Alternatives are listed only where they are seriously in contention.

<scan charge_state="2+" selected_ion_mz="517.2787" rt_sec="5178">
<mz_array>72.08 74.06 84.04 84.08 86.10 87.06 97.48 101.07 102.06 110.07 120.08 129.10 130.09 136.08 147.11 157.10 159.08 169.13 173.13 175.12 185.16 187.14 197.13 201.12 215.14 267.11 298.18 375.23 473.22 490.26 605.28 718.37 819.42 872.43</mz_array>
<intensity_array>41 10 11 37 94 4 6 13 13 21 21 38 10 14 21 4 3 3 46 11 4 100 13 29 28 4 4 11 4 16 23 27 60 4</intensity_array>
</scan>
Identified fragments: 74.06 = a1, 86.10 = imm(L/I), 173.13 = IS-CO internal, 175.12 = y1, 187.14 = a2, 197.13 = b2-H2O, 201.12 = IS internal, 215.14 = b2, 298.18 = b3-H2O, 375.23 = y3, 490.26 = y4, 605.28 = y5, 718.37 = y6, 819.42 = y7
First choice: TLTLDDISR (firm)
PTMs: none | Formula: C43H76N12O17 | Matched intensity: 63% | Taxon: Saccharomyces cerevisiae

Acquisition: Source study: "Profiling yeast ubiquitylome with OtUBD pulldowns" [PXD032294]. Biological source: Saccharomyces cerevisiae. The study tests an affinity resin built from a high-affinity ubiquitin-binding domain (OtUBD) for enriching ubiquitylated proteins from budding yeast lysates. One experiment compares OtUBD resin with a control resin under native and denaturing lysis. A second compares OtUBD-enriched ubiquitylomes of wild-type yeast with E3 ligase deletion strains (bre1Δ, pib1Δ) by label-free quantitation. Cleaved with trypsin. Spectra were acquired on Q Exactive.